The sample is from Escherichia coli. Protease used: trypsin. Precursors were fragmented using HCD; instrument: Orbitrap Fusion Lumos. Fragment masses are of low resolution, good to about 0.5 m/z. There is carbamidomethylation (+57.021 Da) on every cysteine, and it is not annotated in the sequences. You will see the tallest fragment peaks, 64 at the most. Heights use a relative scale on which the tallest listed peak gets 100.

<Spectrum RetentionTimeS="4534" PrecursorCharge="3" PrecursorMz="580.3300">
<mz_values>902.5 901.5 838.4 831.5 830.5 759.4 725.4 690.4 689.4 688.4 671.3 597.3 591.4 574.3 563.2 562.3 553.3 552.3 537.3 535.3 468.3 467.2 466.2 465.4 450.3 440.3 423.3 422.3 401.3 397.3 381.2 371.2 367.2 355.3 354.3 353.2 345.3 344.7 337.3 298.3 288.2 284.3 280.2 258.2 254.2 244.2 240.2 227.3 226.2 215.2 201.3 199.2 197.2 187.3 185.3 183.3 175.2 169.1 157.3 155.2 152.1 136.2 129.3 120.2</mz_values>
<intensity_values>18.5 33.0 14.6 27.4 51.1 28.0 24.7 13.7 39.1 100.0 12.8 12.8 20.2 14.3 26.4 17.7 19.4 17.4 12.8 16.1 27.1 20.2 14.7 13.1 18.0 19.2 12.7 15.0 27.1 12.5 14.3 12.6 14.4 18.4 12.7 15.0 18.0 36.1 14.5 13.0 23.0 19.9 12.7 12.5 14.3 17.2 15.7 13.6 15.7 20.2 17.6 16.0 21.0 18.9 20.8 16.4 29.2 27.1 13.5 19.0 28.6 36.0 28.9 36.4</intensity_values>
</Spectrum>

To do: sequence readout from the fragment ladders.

The 3+ precursor at m/z 580.3300 corresponds to a neutral mass of 1737.968 Da.

y series read C-terminus first; origin at water plus a proton (19.018):
y1 175.2: +156.2 = R
y2 288.2: +113.0 = L/I
y3 401.3: +113.1 = L/I
y(n) 591.4: +190.1 = a gap that this step does not resolve
y(n) 688.4: +97.0 = P
y(n) 759.4: +71.0 = A
y(n) 830.5: +71.1 = A
y(n) 901.5: +71.0 = A
Mass difference, last y ion to MH+: 837.5 = a gap that this step does not resolve

b ions read from the N-terminal end; the starting point is a proton (1.007):
b(n) 254.2: +253.2 = a gap that fits P + R (order open)
b(n) 355.3: +101.1 = T
b(n) 468.3: +113.0 = L/I
b(n) 597.3: +129.0 = E
b(n) 725.4: +128.1 = K/Q
b(n) 838.4: +113.0 = L/I

The steps fix [253.2]TLE(K/Q)LAAAP[190.1]LLR, where a mass stands for residues that they leave open. L stands for leucine or isoleucine, which have the same mass.

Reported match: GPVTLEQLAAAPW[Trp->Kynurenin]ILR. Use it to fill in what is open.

GPV weighs 253.143, for the gap of 253.2.
W[Trp->Kynurenin] weighs 190.074, for the gap of 190.1.
Whole peptide: calculated 1737.978 Da, measured 1737.968.

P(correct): 0.90
Peak assignments: y_1 at 175.2; y_3 2+ at 201.3; b_3 at 254.2; y_2 at 288.2; y_5 2+ at 344.7; b_4 at 355.3; y_3 at 401.3; a_5 at 440.3; b_5-H2O at 450.3; b_5 at 468.3; y_4 at 591.4; b_6 at 597.3; y_5 at 688.4; y_5 isotope at 689.4; b_7 at 725.4; y_6 at 759.4; y_7 at 830.5; y_7 isotope at 831.5; b_8 at 838.4; y_8 at 901.5; y_8 isotope at 902.5